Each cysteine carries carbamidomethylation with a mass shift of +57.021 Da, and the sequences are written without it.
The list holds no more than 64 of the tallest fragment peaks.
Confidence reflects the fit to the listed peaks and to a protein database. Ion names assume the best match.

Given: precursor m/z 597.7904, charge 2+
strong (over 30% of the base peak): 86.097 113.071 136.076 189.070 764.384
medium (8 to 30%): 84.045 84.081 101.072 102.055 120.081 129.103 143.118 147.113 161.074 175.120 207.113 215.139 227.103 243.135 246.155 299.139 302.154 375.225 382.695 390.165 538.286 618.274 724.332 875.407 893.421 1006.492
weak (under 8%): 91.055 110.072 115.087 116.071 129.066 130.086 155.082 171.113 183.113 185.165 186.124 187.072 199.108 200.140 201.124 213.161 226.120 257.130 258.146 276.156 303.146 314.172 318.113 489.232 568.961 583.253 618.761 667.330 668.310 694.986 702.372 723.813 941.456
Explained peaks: 147.113 y1 | 276.156 y2 | 375.225 y3 | 538.286 y4 | 667.330 y5 | 764.384 y6 | 382.695 y6^2 | 893.421 y7 | 189.070 b2 | 302.154 b3 | 129.103 y1-H2O | 130.086 y1-NH3 | 258.146 y2-H2O | 875.407 y7-H2O | 161.074 a2 | 199.108 int EP-CO | 215.139 int LE-CO | 227.103 int EP | 243.135 int LE | 390.165 int PEY | 489.232 int PEYV | 618.274 int PEYVE | 84.045 imm(E-H2O) | 84.081 imm(K-NH3) | 86.097 imm(L/I) | 102.055 imm(E) | 136.076 imm(Y)
Top hit: GMLEPEYVEK
ID confidence: 0.99
Next best: none close
PTMs: none | Chemical formula: C53H83N11O18S | Monoisotopic mass: 1193.5638 Da | Precursor mass error: +2.0 ppm | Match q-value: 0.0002 | Protein's organism: Anaerostipes caccae | Measured neutral mass: 1193.566 Da | Residues whose order the peaks leave open: G1-M2

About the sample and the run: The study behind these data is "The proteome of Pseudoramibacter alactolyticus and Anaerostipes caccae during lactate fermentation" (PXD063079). Species listed for the study: Anaerostipes caccae and Pseudoramibacter alactolyticus. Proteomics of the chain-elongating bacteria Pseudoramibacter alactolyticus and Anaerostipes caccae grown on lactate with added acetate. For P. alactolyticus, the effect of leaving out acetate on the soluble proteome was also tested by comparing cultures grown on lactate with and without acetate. Experimental condition: material: cells; time: mid-exponential phase. The peptides result from digestion with trypsin. These are HCD spectra acquired on Q Exactive.